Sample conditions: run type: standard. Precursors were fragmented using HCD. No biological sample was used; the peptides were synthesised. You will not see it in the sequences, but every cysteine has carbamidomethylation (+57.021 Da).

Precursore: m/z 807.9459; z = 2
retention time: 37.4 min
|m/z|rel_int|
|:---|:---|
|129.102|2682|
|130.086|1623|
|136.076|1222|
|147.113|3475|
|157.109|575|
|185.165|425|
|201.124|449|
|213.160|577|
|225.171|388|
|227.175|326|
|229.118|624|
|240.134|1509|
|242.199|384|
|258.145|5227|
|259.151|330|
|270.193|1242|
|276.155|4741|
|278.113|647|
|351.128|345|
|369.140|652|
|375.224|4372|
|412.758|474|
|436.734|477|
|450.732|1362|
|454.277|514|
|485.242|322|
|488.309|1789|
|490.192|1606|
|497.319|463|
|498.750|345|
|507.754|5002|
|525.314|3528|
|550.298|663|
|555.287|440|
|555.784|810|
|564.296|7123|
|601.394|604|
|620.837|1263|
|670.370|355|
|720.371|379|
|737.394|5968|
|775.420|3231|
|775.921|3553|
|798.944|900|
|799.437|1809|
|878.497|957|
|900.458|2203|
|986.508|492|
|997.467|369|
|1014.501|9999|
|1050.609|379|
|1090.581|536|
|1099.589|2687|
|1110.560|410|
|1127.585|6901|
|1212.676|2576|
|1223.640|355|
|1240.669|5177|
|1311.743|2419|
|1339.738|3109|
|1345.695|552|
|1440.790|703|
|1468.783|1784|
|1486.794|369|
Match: RLPSAPDYNLLVEK - very high
Residues the ladder does not order: R1-L2, P3-S4, P6-D7
Labelled peaks:
  1014.501 b9
  564.296 b10²⁺
  1127.585 b10
  737.394 b7
  258.145 y2-H2O
  1240.669 b11
  507.754 b9²⁺
  276.155 y2
  375.224 y3
  525.314 b5
  147.113 y1
  1339.738 b12
  1099.589 a10
  129.102 y1-H2O
  1212.676 a11
  1311.743 a12
  900.458 b8
  799.437 parent-NH3²⁺
  488.309 y4
  1468.783 b13
  130.086 y1-NH3
  490.192 internal PDYN
  450.732 b8²⁺
  620.837 b11²⁺
  270.193 b2
  136.076 imm(Y)
  878.497 y7
  798.944 parent-H2O²⁺
  555.784 b10-NH3²⁺
  1440.790 a13
  278.113 internal YN
  229.118 internal VE
  601.394 y5
  213.160 internal LV
  1345.695 y12
  1090.581 y9
  454.277 b4
  986.508 a9
  497.319 a5
  201.124 internal VE-CO
  555.287 b10-H2O²⁺
  185.165 internal LV-CO
  1110.560 b10-NH3
  242.199 a2
  720.371 b7-NH3
  997.467 b9-NH3
  1223.640 b11-NH3
  670.370 b12²⁺
  498.750 b9-H2O²⁺
  227.175 internal LL